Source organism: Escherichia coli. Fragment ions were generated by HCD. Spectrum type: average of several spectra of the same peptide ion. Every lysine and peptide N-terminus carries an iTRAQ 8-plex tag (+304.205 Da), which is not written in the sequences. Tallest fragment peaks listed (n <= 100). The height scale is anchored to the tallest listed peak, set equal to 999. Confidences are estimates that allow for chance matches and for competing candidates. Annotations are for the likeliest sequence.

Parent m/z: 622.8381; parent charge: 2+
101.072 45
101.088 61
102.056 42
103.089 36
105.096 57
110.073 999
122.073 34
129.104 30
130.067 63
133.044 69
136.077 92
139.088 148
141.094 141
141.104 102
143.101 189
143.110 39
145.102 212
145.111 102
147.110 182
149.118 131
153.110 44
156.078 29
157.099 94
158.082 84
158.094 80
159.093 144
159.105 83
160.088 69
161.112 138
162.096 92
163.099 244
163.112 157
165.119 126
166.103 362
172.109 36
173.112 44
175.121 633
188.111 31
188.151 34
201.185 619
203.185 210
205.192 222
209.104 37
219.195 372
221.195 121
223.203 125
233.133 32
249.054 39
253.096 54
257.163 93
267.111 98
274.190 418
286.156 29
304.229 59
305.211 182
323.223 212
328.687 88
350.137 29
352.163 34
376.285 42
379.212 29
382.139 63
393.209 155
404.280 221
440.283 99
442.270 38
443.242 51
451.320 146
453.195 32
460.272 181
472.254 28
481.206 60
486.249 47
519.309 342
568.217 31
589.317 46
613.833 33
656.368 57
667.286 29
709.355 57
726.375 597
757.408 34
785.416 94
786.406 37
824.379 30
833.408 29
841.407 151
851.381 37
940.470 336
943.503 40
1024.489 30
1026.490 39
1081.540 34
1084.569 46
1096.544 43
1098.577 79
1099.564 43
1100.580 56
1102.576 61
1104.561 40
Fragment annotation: 175.121 = y1 +R, 274.190 = y2 +V, 460.272 = y3 +W, 589.317 = y4 +E, 726.375 = y5 +H, 841.407 = y6 +D, 404.280 = b1 +V, 519.309 = b2 +D, 656.368 = b3 +H, 785.416 = b4 +E, 393.209 = b4^2+, 486.249 = b5^2+ +W, 158.094 = y1-17, 257.163 = y2-17, 443.242 = y3-17, 286.156 = y4-18^2+, 709.355 = y5-17, 824.379 = y6-17, 376.285 = a1, 613.833 = precursor-18^2+, 382.139 = internal DHE, 453.195 = internal HEW, 568.217 = internal DHEW, 102.056 = imm E, 110.073 = imm H, 159.093 = imm W, 305.211 = whole tag
Top hit: VDHEWVR (near certain)
Chemical formula: C49[13C]7H85N16[15N]O15 | Monoisotopic mass: 1243.6616 Da | Protein: Aerobic glycerol-3-phosphate dehydrogenase (glpD, P13035) | Protein's organism: Escherichia coli